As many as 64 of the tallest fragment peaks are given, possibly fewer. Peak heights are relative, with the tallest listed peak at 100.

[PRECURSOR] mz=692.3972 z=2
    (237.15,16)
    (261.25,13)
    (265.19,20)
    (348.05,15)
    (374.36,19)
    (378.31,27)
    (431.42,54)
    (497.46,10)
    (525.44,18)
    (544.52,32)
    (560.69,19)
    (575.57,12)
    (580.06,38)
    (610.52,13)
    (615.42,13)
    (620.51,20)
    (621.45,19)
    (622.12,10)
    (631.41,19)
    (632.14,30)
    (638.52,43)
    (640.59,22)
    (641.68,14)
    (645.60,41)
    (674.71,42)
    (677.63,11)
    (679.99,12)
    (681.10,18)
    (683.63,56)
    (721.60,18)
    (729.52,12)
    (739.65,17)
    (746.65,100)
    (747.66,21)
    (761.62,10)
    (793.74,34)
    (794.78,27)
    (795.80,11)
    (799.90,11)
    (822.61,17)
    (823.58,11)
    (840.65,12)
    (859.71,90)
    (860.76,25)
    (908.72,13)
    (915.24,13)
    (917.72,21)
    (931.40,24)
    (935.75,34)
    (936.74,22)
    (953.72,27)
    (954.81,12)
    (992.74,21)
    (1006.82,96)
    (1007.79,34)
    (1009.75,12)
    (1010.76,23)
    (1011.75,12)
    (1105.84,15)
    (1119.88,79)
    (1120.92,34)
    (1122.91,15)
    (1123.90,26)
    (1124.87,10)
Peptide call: TYLFLTTLGINK
Confidence in the match: 99%
Close rivals: -
Mods: none
Calculated monoisotopic mass: 1382.7810 Da
Error: -0.8 ppm
Matched intensity: 70%
Cleavages seen: 9 of 11
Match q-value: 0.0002
Neutral mass: 1382.780 Da
Residues the ladder does not order: T1-Y2, N11-K12
Fragment annotation:
- 261.25: y2
- 265.19: b2
- 374.36: y3
- 378.31: b3
- 431.42: y4
- 497.46: a4
- 525.44: b4
- 544.52: y5
- 560.69: y10(2+)
- 610.52: a5
- 620.51: b5-H2O
- 638.52: b5
- 645.60: y6
- 683.63: prec-H2O(2+)
- 721.60: b6-H2O
- 739.65: b6
- 746.65: y7
- 747.66: y7 isotope
- 822.61: b7-H2O
- 823.58: b7-H2O isotope
- 840.65: b7
- 859.71: y8
- 860.76: y8 isotope
- 935.75: b8-H2O
- 936.74: b8-H2O isotope
- 953.72: b8
- 954.81: b8 isotope
- 992.74: b9-H2O
- 1006.82: y9
- 1007.79: y9 isotope
- 1010.76: b9
- 1011.75: b9 isotope
- 1105.84: b10-H2O
- 1119.88: y10
- 1120.92: y10 isotope
- 1123.90: b10
- 1124.87: b10 isotope

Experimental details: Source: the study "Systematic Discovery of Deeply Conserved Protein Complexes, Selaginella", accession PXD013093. organism=Selaginella moellendorffii. Recorded for this sample: run type: fraction series; material: green tissue; extract: native protein extract, size exclusion chromatography; fraction: SEC fraction 23. The protease used was trypsin. Recorded on Orbitrap Fusion Lumos. Low-resolution MS/MS; allow 0.5 m/z on fragment masses.